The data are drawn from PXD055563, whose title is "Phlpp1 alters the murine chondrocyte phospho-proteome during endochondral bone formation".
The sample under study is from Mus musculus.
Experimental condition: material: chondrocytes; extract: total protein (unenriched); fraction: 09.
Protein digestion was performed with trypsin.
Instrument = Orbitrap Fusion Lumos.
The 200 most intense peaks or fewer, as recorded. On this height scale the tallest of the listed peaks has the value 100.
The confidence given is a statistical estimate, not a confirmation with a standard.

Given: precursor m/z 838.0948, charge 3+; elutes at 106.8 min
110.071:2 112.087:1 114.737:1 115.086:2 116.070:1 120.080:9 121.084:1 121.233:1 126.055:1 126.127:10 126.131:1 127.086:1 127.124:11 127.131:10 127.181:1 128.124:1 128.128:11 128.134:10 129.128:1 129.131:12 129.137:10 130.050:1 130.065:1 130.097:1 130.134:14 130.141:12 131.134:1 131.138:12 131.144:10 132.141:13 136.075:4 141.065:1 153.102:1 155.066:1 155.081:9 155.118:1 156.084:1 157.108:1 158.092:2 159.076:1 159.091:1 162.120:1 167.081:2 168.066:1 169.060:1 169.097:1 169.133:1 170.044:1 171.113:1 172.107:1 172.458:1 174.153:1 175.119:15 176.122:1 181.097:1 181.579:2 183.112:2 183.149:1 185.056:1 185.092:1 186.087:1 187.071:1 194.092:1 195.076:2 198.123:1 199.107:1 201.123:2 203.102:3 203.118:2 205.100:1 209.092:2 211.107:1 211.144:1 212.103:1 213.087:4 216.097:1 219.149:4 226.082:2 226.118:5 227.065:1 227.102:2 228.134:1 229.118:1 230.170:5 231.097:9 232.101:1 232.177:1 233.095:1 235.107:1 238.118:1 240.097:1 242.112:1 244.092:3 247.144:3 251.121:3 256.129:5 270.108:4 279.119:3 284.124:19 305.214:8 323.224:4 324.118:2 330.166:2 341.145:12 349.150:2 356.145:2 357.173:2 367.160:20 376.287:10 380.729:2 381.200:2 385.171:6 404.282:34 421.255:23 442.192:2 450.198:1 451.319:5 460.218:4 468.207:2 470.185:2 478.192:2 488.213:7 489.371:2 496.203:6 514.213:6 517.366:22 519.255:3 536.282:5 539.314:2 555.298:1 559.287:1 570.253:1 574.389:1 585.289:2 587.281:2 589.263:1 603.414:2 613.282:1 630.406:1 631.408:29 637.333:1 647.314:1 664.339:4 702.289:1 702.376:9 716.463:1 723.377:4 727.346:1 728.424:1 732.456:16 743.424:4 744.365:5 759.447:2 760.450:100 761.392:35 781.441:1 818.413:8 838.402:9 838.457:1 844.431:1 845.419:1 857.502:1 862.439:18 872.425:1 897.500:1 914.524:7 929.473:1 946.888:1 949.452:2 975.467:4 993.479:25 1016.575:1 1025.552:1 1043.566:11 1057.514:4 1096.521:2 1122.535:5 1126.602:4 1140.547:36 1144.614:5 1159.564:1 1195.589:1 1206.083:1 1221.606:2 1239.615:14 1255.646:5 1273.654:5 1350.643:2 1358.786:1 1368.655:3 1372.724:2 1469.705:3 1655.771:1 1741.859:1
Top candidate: (+304.21)-VINEPGETEVFMTPQDFVR [99%]
Modified residues: a TMTpro tag on the N-terminus | Calculated monoisotopic mass: 2511.2640 Da | Share of listed intensity explained: 81% | Backbone bonds with an ion: 17 of 18 | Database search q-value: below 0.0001 | Species: Mus musculus | Measured neutral mass: 2511.263 Da | Order not fixed by the main ion series: F17-V18
Fragment ions: 112.09 (Imm-R-17), 120.08 (Imm-F), 121.08 (Imm-F isotope), 126.13 (tag reporter), 126.13 (tag reporter), 127.09 (internal PG-28), 127.12 (tag reporter), 127.13 (tag reporter), 128.12 (tag reporter), 128.13 (tag reporter), 128.13 (tag reporter), 129.13 (tag reporter), 129.13 (tag reporter), 129.14 (tag reporter), 130.13 (tag reporter), 130.14 (tag reporter), 131.13 (tag reporter), 131.14 (tag reporter), 131.14 (tag reporter), 132.14 (tag reporter), 155.08 (internal PG), 156.08 (internal PG isotope), 157.11 (y1-18), 158.09 (y1-17), 159.08 (internal GE-28), 169.06 (internal GE-18), 171.11 (internal TP-28), 175.12 (y1), 176.12 (y1 isotope), 181.10 (internal TP-18), 187.07 (internal GE), 198.12 (internal PQ-28), 199.11 (internal TP), 201.12 (internal EV-28), 203.10 (internal ET-28), 205.10 (internal MT-28), 209.09 (internal EP-18), 211.11 (internal EV-18), 213.09 (internal ET-18), 216.10 (internal NE-28), 219.15 (internal VF-28), 226.08 (internal NE-18), 226.12 (internal PQ), 227.10 (internal EP), 228.13 (internal IN), 229.12 (internal EV), 231.10 (internal ET), 232.10 (internal ET isotope), 233.10 (internal MT), 244.09 (internal NE), 247.14 (internal VF), 284.12 (internal EPG), 305.21 (tag ion), 330.17 (internal TEV), 341.15 (internal NEP), 357.17 (internal INE), 376.29 (a1), 381.20 (y6^2), 385.17 (internal PGET), 404.28 (b1), 421.26 (y3), 442.19 (internal TPQD), 488.21 (internal PQDF), 489.37 (a2), 514.21 (internal PGETE), 517.37 (b2), 519.26 (y4-17), 536.28 (y4), 587.28 (internal PQDFV), 603.41 (a3), 613.28 (internal PGETEV), 631.41 (b3), 647.31 (y5-17), 664.34 (y5), 732.46 (a4), 743.42 (b4-17), 744.37 (y6-17), 760.45 (b4), 761.39 (y6), 844.43 (y7-18), 845.42 (y7-17), 857.50 (b5), 862.44 (y7), 897.50 (b6-17), 914.52 (b6), 975.47 (y8-18), 993.48 (y8), 1025.55 (b7-18), 1043.57 (b7), 1122.54 (y9-18), 1126.60 (b8-18), 1140.55 (y9), 1144.61 (b8), 1221.61 (y10-18), 1239.62 (y10), 1255.65 (b9-18), 1273.65 (b9), 1350.64 (y11-18), 1368.66 (y11), 1372.72 (b10), 1469.71 (y12), 1655.77 (y14)